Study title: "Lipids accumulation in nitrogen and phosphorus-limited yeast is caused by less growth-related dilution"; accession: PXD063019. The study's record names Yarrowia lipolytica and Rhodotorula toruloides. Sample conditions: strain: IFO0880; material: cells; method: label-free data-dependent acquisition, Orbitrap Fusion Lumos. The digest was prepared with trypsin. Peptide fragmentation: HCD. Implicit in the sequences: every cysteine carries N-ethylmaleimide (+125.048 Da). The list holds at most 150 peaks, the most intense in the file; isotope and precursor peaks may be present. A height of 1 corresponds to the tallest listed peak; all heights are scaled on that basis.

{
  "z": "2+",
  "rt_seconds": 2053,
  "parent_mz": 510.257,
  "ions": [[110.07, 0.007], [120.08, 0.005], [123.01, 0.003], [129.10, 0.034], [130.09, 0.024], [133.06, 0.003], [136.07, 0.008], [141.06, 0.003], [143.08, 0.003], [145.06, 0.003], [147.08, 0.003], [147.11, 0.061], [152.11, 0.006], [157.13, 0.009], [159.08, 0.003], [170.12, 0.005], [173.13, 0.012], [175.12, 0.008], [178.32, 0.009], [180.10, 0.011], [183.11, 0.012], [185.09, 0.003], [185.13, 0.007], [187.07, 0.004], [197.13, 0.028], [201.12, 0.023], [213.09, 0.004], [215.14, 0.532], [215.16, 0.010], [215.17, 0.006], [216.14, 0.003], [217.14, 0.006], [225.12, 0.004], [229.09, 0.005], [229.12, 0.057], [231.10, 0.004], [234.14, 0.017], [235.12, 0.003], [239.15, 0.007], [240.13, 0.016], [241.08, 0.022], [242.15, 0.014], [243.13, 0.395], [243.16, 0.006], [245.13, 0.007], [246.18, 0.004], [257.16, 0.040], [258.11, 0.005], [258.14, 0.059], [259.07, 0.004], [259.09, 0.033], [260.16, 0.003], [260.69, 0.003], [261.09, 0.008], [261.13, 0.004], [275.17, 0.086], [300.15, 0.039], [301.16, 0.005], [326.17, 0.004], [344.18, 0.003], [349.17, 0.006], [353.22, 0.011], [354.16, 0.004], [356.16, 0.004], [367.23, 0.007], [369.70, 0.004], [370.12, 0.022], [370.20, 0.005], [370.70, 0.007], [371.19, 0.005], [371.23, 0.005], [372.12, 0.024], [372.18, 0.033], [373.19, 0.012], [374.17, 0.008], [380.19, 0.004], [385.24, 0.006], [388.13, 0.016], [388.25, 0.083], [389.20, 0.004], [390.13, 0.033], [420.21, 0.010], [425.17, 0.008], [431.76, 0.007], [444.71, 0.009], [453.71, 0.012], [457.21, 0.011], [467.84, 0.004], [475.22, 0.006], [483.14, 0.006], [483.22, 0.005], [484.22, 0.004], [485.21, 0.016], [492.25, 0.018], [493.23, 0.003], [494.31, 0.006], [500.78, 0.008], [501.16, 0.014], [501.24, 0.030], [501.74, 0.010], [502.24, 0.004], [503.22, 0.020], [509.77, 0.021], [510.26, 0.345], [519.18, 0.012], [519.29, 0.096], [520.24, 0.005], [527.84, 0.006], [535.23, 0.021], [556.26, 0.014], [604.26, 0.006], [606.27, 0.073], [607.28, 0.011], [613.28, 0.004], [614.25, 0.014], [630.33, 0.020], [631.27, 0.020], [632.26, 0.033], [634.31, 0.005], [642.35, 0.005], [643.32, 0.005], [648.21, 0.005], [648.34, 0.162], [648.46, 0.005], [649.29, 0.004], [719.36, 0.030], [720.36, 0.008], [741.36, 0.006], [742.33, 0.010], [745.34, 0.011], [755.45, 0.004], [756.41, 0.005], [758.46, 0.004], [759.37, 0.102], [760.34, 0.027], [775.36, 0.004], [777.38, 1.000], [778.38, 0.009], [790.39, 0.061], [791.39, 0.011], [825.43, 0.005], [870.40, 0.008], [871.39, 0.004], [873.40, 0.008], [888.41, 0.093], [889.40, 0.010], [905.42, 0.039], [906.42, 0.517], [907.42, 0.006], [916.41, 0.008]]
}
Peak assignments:
* 147.11 = y(1)
* 275.17 = y(2)
* 388.25 = y(3)
* 519.29 = y(4)
* 648.34 = y(5)
* 777.38 = y(6)
* 389.20 = y(6) 2+
* 906.42 = y(7)
* 243.13 = b(2)
* 372.18 = b(3)
* 632.26 = b(5)
* 745.34 = b(6)
* 873.40 = b(7)
* 129.10 = y(1)-H2O
* 130.09 = y(1)-NH3
* 257.16 = y(2)-H2O
* 258.14 = y(2)-NH3
* 630.33 = y(5)-H2O
* 759.37 = y(6)-H2O
* 888.41 = y(7)-H2O
* 889.40 = y(7)-NH3
* 444.71 = y(7)-H2O 2+
* 225.12 = b(2)-H2O
* 354.16 = b(3)-H2O
* 614.25 = b(5)-H2O
* 215.14 = a(2)
* 344.18 = a(3)
* 604.26 = a(5)
* 217.14 = internal ML-CO
* 231.10 = internal EE-CO
* 241.08 = internal EE-H2O
* 242.15 = internal LQ
* 245.13 = internal ML
* 259.09 = internal EE
* 261.09 = internal EM
* 356.16 = internal EML-H2O
* 370.12 = internal EEE-H2O
* 372.12 = internal EEM-H2O
* 373.19 = internal MLQ
* 374.17 = internal EML
* 388.13 = internal EEE
* 390.13 = internal EEM
* 503.22 = internal EEML
* 519.18 = internal EEEM
* 778.38 = y(6) 13C
* 907.42 = y(7) 13C
Candidates, best first:
  LEEEMLQK: firm, 99%
PTMs: none
Elemental formula: C43H74N10O16S
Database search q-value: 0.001
Stretches of unproven order: none
Another precursor seems to contribute: LDALADADSK, 2+, precursor 509.76. Ions: b(2) 229.12, y(2) 234.14, b(3) 300.15, y(3) 349.17, y(4) 420.21, y(5) 535.23, y(6) 606.27, y(7) 719.36, y(8) 790.39, y(9) 905.42